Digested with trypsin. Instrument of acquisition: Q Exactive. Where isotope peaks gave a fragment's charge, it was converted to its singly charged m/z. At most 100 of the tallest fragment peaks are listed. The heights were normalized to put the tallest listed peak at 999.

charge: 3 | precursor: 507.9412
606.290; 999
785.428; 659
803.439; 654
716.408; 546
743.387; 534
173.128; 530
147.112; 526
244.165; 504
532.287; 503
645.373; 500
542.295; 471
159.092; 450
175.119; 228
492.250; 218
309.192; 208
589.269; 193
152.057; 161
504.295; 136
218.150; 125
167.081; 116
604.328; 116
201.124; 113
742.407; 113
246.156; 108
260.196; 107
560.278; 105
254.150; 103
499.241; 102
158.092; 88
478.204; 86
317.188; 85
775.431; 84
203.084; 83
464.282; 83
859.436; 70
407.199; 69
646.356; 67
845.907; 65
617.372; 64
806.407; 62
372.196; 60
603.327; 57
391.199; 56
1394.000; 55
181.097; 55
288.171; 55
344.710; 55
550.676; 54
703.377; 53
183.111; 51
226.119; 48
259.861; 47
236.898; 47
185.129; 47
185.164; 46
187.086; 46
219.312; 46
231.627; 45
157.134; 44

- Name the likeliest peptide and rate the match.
  FREVLASINTM(ox)PK [0.99]

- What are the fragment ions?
  147.112 = y1; 157.134 = int(LA-CO); 173.128 = int(SI-CO); 183.111 = int(SI-H2O); 185.129 = int(LA); 201.124 = int(SI); 244.165 = y2; 391.199 = y3; 492.250 = y4; 504.295 = a4; 532.287 = b4; 542.295 = y5-CH4SO; 589.269 = y5-NH3; 606.290 = y5; 617.372 = a5; 645.373 = b5; 716.408 = b6; 742.407 = y7-CH4SO; 785.428 = b7-H2O; 803.439 = b7; 806.407 = y7; 859.436 = y8-H2O

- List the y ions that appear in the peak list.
  y1, y2, y3, y4, y5 and y7.

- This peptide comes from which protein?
  DUF4806 domain-containing protein (C28C12.12, Q95QT5), residues 104 to 116.